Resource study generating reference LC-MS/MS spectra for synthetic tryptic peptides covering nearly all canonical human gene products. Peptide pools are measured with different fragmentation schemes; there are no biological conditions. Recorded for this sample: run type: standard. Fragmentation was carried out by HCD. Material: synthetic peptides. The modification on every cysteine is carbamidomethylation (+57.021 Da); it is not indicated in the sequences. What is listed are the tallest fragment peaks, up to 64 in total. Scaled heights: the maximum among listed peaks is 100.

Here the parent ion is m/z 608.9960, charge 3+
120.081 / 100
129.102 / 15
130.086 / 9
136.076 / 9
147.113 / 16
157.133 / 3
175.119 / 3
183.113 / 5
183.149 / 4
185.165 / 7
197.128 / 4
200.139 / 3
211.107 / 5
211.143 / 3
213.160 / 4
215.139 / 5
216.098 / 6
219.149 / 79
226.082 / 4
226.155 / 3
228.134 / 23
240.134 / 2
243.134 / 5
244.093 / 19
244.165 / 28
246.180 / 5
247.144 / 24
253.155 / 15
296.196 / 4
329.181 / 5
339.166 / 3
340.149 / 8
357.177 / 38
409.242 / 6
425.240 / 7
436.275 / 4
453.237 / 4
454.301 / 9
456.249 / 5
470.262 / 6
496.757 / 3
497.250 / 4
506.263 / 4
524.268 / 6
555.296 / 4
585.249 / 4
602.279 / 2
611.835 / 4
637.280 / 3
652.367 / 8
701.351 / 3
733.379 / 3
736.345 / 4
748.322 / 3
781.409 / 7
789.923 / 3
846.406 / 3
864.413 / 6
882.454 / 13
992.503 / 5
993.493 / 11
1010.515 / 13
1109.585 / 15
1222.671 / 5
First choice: FVLNELVQTEKDYVK
Assignment confidence: near certain, 99%
Chemical formula: C84H133N19O26; Calculated mass: 1823.9669 Da; Precursor mass error: -0.4 ppm; Share of listed intensity explained: 78%; Backbone bonds with an ion: 12 of 14; Measured neutral mass: 1823.966 Da
Peak labels: imm F (120.08), a2 (219.15), LNE internal (357.18), b2 (247.14), LN internal (228.13), NE internal (244.09), y1 (147.11), y1-18 (129.10), y9 (1109.59), y7 (882.45), y8 (1010.52), y8-17 (993.49), y1-17 (130.09), imm Y (136.08), y5 (652.37), VL-28 internal (185.17), y6 (781.41), LNEL internal (470.26), y4 (524.27), y3 (409.24), NE-28 internal (216.10), y10 (1222.67), y2 (246.18), y8-18 (992.50), EL internal (243.13), EL-28 internal (215.14), VQT internal (329.18), y4-18 (506.26), y8-17(2+) (497.25), VL internal (213.16), y9(2+) (555.30), NE-18 internal (226.08), y10(2+) (611.84), y12(2+) (733.38), y13(2+) (789.92), y8-18(2+) (496.76), LNE-18 internal (339.17), LN-28 internal (200.14)